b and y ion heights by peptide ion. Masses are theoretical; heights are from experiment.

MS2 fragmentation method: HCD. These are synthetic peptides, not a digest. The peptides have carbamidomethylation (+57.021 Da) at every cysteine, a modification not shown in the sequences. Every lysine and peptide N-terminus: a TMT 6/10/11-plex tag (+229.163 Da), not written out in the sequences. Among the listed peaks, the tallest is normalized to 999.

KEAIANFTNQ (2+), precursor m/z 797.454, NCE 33
"543.340","999" = b6(2+) / "616.874","729" = b7(2+) / "667.398","599" = b8(2+) /
"724.419","549" = b9(2+) / "261.119","310" = y2 / "486.318","300" = b5(2+) /
"1085.672","230" = b6 / "900.592","210" = b4 / "147.076","190" = y1 /
"787.508","170" = b3 / "971.629","160" = b5 / "362.167","110" = y3 /
"1232.740","110" = b7 / "587.428","90" = b1 / "716.471","80" = b2 /
"1333.788","60" = b8 / "509.235","50" = y4 / "1447.831","20" = b9 /
"623.278","10" = y5

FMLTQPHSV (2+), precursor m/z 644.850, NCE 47
"508.279","999" = b2 / "621.363","619" = b3 / "377.239","599" = b1 /
"722.411","280" = b4 / "850.469","110" = b5 / "342.177","80" = y3 /
"205.118","20" = y2 / "439.230","20" = y4 / "118.086","10" = y1

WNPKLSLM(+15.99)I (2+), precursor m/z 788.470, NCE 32
"649.405","999" = b7(2+) / "722.923","609" = b8(2+) / "530.292","599" = b2 /
"592.863","599" = b6(2+) / "549.347","509" = b5(2+) / "416.250","440" = b1 /
"1046.648","290" = y7 / "492.805","240" = b4(2+) / "1160.691","170" = y8 /
"1097.687","130" = b5 / "279.137","100" = y2 / "1184.719","70" = b6 /
"1297.803","40" = b7

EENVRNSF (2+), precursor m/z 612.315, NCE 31
"602.298","999" = b3 / "429.238","719" = b5(2+) / "701.367","649" = b4 /
"529.775","430" = b7(2+) / "488.255","420" = b2 / "865.416","410" = y7 /
"736.374","390" = y6 / "359.213","330" = b1 / "486.259","320" = b6(2+) /
"253.118","260" = y2 / "166.086","160" = y1 / "622.331","160" = y5 /
"523.262","80" = y4 / "367.161","60" = y3 / "857.468","50" = b5

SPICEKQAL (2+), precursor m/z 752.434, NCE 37
"317.202","999" = b1 / "1187.666","390" = y8 / "651.368","310" = b7(2+) /
"687.370","240" = b4 / "686.887","230" = b8(2+) / "688.456","200" = y4 /
"587.339","180" = b6(2+) / "977.529","180" = y6 / "527.339","140" = b3 /
"816.412","120" = b5 / "817.498","70" = y5 / "594.336","50" = y8(2+) /
"1090.613","40" = y7 / "414.255","20" = b2

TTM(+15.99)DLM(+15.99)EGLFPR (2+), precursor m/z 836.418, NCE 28
"589.346","999" = y5 / "694.328","999" = b4 / "331.218","500" = b1 /
"978.508","500" = y8

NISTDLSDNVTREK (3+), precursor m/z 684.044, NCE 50
"344.213","999" = b1 / "760.404","679" = b5 / "457.297","360" = b2 /
"376.276","350" = y1 / "505.318","270" = y2 / "544.329","230" = b3 /
"645.377","100" = b4 / "975.578","100" = y6 / "488.293","80" = y6(2+) /
"1075.547","70" = b8 / "873.488","40" = b6 / "589.322","30" = y8(2+) /
"960.520","30" = b7 / "1177.637","30" = y8 / "1189.590","30" = b9 /
"645.864","20" = y9(2+) / "661.419","20" = y3 / "861.536","20" = y5 /
"1290.721","20" = y9 / "381.737","10" = y4(2+)

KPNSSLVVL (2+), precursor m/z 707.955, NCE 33
"592.874","999" = b7(2+) / "543.340","719" = b6(2+) / "642.408","360" = b8(2+) /
"486.798","200" = b5(2+) / "587.428","70" = b1 / "231.170","50" = y2 /
"1085.672","30" = b6 / "443.282","20" = b4(2+) / "1184.740","20" = b7 /
"972.588","10" = b5

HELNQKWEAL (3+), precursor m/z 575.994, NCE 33
"604.861","999" = b6(2+) / "697.901","300" = b7(2+) / "762.422","250" = b8(2+) /
"496.272","200" = b2 / "362.203","160" = b4(2+) / "426.232","160" = b5(2+) /
"609.356","130" = b3 / "723.399","100" = b4 / "132.102","90" = y1 /
"203.139","80" = y2 / "305.182","80" = b3(2+) / "367.229","80" = b1 /
"797.941","70" = b9(2+) / "875.519","70" = y5 / "248.639","60" = b2(2+) /
"1003.577","30" = y6 / "518.261","20" = y4 / "851.457","20" = b5 /
"332.182","10" = y3

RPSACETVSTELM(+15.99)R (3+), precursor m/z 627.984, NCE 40
"175.119","999" = y1 / "516.261","999" = b7(2+) / "465.737","833" = b6(2+) /
"724.356","740" = b11(2+) / "565.795","574" = b8(2+) / "609.311","574" = b9(2+) /
"401.216","314" = b5(2+) / "659.835","296" = b10(2+) / "1031.514","240" = b7 /
"386.271","222" = b1 / "752.361","185" = y6 / "930.466","185" = b6 /
"285.682","111" = b3(2+) / "321.200","111" = b4(2+) / "1130.583","111" = b8 /
"193.639","92" = b1(2+) / "780.898","92" = b12(2+) / "801.424","92" = b5 /
"1447.705","92" = b11 / "641.393","74" = b4 / "665.329","55" = y5 /
"851.429","55" = y7 / "1217.615","55" = b9 / "435.238","37" = y3

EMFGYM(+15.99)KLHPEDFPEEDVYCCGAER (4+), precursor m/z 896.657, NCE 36
"915.345","999" = y7 / "752.281","589" = y6 / "806.425","539" = b9(2+) /
"1484.578","480" = y12 / "1014.413","440" = y8 / "737.896","370" = b8(2+) /
"1129.440","340" = y9 / "1258.483","330" = y10 / "857.406","300" = b5 /
"651.660","280" = b12(3+) / "592.251","270" = y5 / "976.986","240" = b12(2+) /
"681.354","230" = b7(2+) / "1387.525","210" = y11 / "432.220","130" = y4 /
"175.119","120" = y1 / "694.343","110" = b4 / "700.683","100" = b13(3+) /
"1050.520","100" = b13(2+) / "1631.646","90" = y13 / "359.213","80" = b1 /
"637.322","70" = b3 / "1285.603","70" = b17(2+) / "776.048","60" = b15(3+) /
"490.253","50" = b2 / "537.952","40" = b9(3+) / "733.034","40" = b14(3+) /
"742.793","40" = y12(2+) / "816.327","40" = y13(2+) / "819.062","40" = b16(3+) /
"1746.673","40" = y14

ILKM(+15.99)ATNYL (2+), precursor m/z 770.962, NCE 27
"705.415","999" = b8(2+) / "623.883","539" = b7(2+) / "343.254","290" = b1 /
"566.862","230" = b6(2+) / "516.338","150" = b5(2+) / "456.338","130" = b2 /
"480.819","100" = b4(2+) / "1198.670","80" = y8 / "813.596","50" = b3 /
"295.165","40" = y2 / "1085.586","40" = y7 / "409.208","20" = y3 /
"1132.716","20" = b6

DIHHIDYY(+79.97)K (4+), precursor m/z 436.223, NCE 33
"480.759","999" = b6(2+) / "376.276","839" = y1 / "366.703","390" = b4(2+) /
"595.340","310" = b3 / "619.305","230" = y2 / "345.197","160" = b1 /
"423.245","110" = b5(2+) / "562.290","100" = b7(2+) / "391.688","90" = y3(2+) /
"320.842","70" = b6(3+) / "458.281","60" = b2 / "298.174","20" = b3(2+) /
"732.399","20" = b4 / "782.369","10" = y3